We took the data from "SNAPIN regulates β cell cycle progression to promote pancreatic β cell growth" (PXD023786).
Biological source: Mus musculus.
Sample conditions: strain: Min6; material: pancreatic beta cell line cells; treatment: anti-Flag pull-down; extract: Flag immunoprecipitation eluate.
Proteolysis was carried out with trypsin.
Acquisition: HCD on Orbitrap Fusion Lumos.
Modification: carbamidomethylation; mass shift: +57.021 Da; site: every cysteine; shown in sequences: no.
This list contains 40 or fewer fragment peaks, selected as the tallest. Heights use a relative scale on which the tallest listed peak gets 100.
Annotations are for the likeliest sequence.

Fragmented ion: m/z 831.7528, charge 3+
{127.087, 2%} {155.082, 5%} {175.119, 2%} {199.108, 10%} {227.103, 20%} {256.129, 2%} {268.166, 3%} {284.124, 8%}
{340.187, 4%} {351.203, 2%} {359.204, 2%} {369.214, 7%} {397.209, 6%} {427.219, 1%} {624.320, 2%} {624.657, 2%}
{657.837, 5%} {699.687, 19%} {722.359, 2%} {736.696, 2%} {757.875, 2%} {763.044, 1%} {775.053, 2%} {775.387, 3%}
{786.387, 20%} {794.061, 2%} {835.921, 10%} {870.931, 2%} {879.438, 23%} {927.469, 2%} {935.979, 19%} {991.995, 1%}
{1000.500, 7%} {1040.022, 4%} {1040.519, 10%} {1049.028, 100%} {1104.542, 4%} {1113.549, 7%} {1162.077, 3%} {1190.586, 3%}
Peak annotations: y1 +R at 175.12; y3 +PS at 359.20; y12++ at 657.84; y13++ +E at 722.36; y14++ +A at 757.88; y15++ +G at 786.39; y16++ +V at 835.92; y17++ +S at 879.44; y18++ +L at 935.98; y19++ +E at 1000.50; y20++ +P at 1049.03; y21++ +E at 1113.55; y22++ +P at 1162.08; y22+++ at 775.05; y23++ +G at 1190.59; y23+++ at 794.06; b3 +LGP at 268.17; b4 +E at 397.21; y17-NH3++ at 870.93; y18-NH3++ at 927.47; y19-NH3++ at 992.00; y20-H2O++ at 1040.02; y20-NH3++ at 1040.52; y21-H2O++ at 1104.54; a4 at 369.21; internal GP-CO at 127.09; internal GP at 155.08; internal PE-CO at 199.11; internal PE at 227.10; internal GPE at 284.12; internal PEL at 340.19; internal PELS at 427.22; y22+++ isotope at 775.39
Likeliest peptide: LGPEPELSVGAEHQAATFSGRPSR
Conf.: 0.99
Could also be: nothing close
PTMs: none; Calculated monoisotopic mass: 2492.2408 Da; Error: -1.7 ppm; Bonds covered: 14 of 23; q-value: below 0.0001; Source protein: BLOC-1-related complex subunit 6 (Borcs6, Q9D6W8); Protein positions: 8-31; Precursor neutral mass: 2492.237 Da